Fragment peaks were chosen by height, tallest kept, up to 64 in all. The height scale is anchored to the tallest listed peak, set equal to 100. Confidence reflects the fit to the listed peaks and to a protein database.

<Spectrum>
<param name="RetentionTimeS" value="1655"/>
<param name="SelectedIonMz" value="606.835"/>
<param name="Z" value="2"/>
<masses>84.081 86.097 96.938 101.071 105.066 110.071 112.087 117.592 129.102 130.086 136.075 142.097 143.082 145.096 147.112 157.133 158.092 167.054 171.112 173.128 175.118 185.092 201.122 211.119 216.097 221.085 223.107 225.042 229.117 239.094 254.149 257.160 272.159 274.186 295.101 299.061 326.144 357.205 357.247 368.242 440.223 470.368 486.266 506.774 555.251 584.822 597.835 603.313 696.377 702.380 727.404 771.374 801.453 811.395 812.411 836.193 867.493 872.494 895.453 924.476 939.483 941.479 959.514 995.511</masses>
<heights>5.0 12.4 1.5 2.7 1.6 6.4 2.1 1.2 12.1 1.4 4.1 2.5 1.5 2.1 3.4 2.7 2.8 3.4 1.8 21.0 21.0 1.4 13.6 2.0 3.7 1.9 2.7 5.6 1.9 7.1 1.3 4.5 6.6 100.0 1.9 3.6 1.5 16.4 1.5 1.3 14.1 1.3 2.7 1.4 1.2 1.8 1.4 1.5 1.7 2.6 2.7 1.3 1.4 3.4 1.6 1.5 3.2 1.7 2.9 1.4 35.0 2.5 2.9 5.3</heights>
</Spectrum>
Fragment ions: 175.118 -> y1, 274.186 -> y2, 486.266 -> y4, 357.205 -> y6++, 506.774 -> y9++, 201.122 -> b2, 272.159 -> b3, 727.404 -> b7, 939.483 -> b9, 158.092 -> y1-NH3, 257.160 -> y2-NH3, 696.377 -> y6-NH3, 811.395 -> y7-NH3, 254.149 -> b3-H2O, 173.128 -> a2, 597.835 -> precursor-H2O++, 171.112 -> int VA, 229.117 -> int LD, 440.223 -> int DARP, 86.097 -> immonium L/I, 112.087 -> immonium R-NH3
ID: TVALDARPDVR
Est. probability: 0.99
Formula: C51H89N17O17 | Matched intensity: 69% | Cleavages seen: 6 of 10 | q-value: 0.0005 | Organism: Nitrospira moscoviensis

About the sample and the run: Sample origin: Nitrospira moscoviensis. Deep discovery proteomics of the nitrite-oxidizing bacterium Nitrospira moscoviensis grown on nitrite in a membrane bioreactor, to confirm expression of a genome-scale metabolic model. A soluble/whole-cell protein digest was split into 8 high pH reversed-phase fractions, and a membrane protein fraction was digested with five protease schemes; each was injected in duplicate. Sample details: run type: fraction series; strain: M-1; genome: NZ_CP011801.1; material: cells; medium: NOB mineral salts medium with nitrite; setting: membrane bioreactor, steady state; extract: soluble protein fraction, high pH reversed-phase fractionated; fraction: high pH fraction 3. Enzyme: trypsin. Instrument for these spectra: Q Exactive.